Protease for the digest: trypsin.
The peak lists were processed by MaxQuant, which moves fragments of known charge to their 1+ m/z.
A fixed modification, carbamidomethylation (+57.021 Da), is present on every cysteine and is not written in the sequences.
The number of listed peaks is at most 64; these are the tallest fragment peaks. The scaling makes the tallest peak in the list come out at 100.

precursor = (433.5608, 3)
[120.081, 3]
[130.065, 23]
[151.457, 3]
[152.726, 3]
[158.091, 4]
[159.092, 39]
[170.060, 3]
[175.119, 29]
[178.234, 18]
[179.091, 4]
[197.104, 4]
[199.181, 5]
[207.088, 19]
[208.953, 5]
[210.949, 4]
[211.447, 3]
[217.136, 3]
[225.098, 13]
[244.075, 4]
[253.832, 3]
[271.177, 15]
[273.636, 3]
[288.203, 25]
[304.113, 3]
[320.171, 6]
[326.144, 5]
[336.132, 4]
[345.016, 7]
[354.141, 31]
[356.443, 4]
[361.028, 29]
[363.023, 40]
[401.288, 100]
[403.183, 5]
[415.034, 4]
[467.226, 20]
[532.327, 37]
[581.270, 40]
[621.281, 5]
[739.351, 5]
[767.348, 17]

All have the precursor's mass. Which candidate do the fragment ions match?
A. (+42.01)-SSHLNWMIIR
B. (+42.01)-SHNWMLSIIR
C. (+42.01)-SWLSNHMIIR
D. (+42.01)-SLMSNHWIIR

Answer A: (+42.01)-SSHLNWMIIR. Per candidate, the matched b and y ions number 8 for A, 3 for B, 5 for C and 3 for D.

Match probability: 99%
Ion assignments: y1-17 158.09, imm(W) 159.09, y1 175.12, int SH-28 197.10, int SH-18 207.09, int SH 225.10, y2-17 271.18, y2 288.20, a3 326.14, b3-18 336.13, b3 354.14, y3 401.29, b4 467.23, y4 532.33, b5 581.27, a6 739.35, b6 767.35